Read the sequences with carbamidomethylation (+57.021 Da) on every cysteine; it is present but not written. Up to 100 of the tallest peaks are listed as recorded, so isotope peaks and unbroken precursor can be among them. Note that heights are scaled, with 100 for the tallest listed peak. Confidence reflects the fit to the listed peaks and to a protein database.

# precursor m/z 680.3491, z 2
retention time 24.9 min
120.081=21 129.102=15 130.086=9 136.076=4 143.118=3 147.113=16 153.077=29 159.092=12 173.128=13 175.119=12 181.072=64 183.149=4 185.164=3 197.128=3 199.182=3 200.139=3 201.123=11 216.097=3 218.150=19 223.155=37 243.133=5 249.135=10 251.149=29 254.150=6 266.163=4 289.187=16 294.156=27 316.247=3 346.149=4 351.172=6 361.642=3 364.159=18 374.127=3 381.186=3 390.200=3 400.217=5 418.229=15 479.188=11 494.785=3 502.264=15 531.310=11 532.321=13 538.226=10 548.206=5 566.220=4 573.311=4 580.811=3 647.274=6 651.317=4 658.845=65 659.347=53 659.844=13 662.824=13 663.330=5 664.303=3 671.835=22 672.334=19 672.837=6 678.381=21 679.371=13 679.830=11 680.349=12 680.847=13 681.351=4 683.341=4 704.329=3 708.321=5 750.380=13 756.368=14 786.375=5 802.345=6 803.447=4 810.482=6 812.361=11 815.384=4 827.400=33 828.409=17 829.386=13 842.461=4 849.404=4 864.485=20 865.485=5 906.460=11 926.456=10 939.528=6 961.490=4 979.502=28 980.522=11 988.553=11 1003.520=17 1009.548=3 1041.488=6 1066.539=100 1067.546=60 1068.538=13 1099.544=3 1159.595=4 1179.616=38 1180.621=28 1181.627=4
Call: (carb)-HISDSVFLEAAK (99%)
Modified residues: carbamylation on the N-terminus | Formula: C60H94N16O20 | Monoisotopic mass: 1358.6830 Da | From protein: NAD-dependent malic enzyme, mitochondrial (ME2, P23368) | Protein positions: 485-496
Annotation: 120.081 F immonium, 129.102 y1-H2O, 130.086 y1-NH3, 147.113 y1, 153.077 a1, 181.072 b1, 200.139 y2-H2O, 201.123 y2-NH3, 218.150 y2, 243.133 LE internal, 266.163 a2, 289.187 y3, 294.156 b2, 381.186 b3, 390.200 FLE internal, 400.217 y4-H2O, 418.229 y4, 531.310 y5, 664.303 b6-H2O, 671.835 p-NH3²⁺, 672.334 p-NH3²⁺ 13C, 672.837 p-NH3²⁺ 13C2, 678.381 y6, 680.349 p²⁺, 680.847 p²⁺ 13C, 681.351 p²⁺ 13C2, 829.386 b7, 864.485 y8, 865.485 y8 13C, 961.490 y9-H2O, 979.502 y9, 1066.539 y10, 1067.546 y10 13C, 1179.616 y11, 1180.621 y11 13C, 1181.627 y11 13C2

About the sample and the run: The sample is from Homo sapiens. Recorded for this sample: run type: fraction series; strain: HEK293; material: cells; fraction: 07. Digestion of the proteins employed trypsin. The spectra were recorded with HCD fragmentation.